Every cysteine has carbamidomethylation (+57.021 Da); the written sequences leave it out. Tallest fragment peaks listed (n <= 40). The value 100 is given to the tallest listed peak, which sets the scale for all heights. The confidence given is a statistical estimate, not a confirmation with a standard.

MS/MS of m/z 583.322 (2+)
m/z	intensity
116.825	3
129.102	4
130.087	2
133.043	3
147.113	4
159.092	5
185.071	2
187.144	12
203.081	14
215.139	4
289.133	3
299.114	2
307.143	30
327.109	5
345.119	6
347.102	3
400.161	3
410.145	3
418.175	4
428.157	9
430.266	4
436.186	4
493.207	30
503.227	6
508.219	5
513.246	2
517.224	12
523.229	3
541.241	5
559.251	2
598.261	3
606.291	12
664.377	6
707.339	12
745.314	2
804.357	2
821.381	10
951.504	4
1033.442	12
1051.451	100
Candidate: TLWTPHPVSK
P(correct): 0.90
Molecular formula: C55H84N14O14
Calculated monoisotopic mass: 1164.6291 Da
Backbone bonds with an ion: 4 of 9
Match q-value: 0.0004
Protein: WD40 repeat-containing protein (A0A0F7SV46)
Protein's organism: Phaffia rhodozyma
Measured neutral mass: 1164.629 Da
Explained peaks:
ion	m/z
y1	147.113
y4	430.266
y6	664.377
y8	951.504
b2	215.139
y1-H2O	129.102
y1-NH3	130.087
a2	187.144
imm. W	159.092

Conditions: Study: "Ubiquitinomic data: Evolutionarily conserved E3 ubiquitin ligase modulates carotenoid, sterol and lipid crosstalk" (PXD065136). The sample was sourced from Phaffia rhodozyma. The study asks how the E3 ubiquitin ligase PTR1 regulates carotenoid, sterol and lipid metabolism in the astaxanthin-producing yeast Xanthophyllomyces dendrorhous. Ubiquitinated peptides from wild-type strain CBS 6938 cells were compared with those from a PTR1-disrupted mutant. Proteins were extracted from 12 h cultures in urea buffer, alkylated with iodoacetamide, digested with trypsin and desalted on C18. K-ε-GG peptides were enriched by antibody. Analysis used nanoLC C18 on a Q Exactive HF-X in positive mode, DDA top20 with HCD. The sample: strain: CBS 6938; genotype: wild type; material: cells; time: 12 h culture; extract: K-ε-GG ubiquitin remnant peptide enrichment. Digestion of the proteins employed trypsin. Recorded with HCD fragmentation (instrument: Q Exactive HF-X).